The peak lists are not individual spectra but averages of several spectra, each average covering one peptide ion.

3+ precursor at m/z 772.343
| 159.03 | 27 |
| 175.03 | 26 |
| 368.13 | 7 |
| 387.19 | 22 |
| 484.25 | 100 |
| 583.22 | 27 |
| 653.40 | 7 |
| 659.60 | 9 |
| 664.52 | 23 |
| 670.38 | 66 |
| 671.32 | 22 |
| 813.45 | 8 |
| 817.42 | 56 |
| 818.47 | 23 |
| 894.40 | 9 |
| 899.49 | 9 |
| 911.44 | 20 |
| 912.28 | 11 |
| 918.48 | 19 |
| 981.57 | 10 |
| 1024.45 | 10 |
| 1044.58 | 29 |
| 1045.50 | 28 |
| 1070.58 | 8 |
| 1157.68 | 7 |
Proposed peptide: WNDQHMVDAEGNTFSVPPDR, probability 90%
Molecular formula: C99H143N29O34S | Explained intensity: 73% | Bond coverage: 8 of 19
Fragment ions:
159.03  W immonium
175.03  y1
387.19  y3
484.25  y4
583.22  y5
670.38  y6
671.32  y6 isotope
817.42  y7
818.47  y7 isotope
894.40  b7-NH3
911.44  b7
912.28  b7 isotope
918.48  y8

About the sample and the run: Sample origin: Escherichia coli. MS2 fragmentation method: HCD. MS2 resolution: low (0.5 m/z tolerance).